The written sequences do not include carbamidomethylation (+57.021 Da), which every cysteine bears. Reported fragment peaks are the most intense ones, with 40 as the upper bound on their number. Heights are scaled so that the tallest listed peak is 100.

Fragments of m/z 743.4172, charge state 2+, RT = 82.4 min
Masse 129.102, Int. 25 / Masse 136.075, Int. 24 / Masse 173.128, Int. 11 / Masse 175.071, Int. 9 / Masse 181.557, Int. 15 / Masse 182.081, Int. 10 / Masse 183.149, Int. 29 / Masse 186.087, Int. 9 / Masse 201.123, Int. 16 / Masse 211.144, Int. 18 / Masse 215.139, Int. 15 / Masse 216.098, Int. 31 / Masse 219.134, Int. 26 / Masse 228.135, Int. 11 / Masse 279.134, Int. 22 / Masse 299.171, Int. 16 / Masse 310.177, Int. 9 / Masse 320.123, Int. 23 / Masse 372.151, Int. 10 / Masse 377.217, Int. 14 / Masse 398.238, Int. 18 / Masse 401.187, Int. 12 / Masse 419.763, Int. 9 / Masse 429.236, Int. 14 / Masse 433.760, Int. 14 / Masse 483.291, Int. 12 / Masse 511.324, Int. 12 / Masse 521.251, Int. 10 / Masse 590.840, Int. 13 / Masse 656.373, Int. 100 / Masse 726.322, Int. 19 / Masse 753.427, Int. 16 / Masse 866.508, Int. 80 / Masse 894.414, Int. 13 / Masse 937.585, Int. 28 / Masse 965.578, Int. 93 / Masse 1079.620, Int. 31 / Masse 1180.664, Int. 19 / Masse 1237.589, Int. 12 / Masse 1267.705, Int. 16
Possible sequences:
  AVRTLDPLVNTSSL (near certain, 99%)
Modifications: none; Molecular formula: C64H112N18O22; Calculated mass: 1484.8199 Da; Intensity explained: 67%; Bonds covered: 7 of 13; Protein match: Cytosolic carboxypeptidase 1 (AGTPBP1, Q9UPW5); Measured neutral mass: 1484.820 Da
Ion assignments: internal SS = 175.07, internal PL-CO = 183.15, y(2)-H2O = 201.12, internal PL = 211.14, internal TL = 215.14, internal NT = 216.10, y(2) = 219.13, b(7)++ = 377.22, b(8)++ = 433.76, b(9)++ = 483.29, y(5) = 521.25, b(11)++ = 590.84, b(6) = 656.37, b(7) = 753.43, b(8) = 866.51, a(9) = 937.59, b(9) = 965.58, b(10) = 1079.62, b(11) = 1180.66, b(12) = 1267.71

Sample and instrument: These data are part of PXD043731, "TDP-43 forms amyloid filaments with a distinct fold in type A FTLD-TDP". Sample organism: Homo sapiens. Digestion was done with chymotrypsin. Data were collected with HCD fragmentation on Orbitrap Eclipse.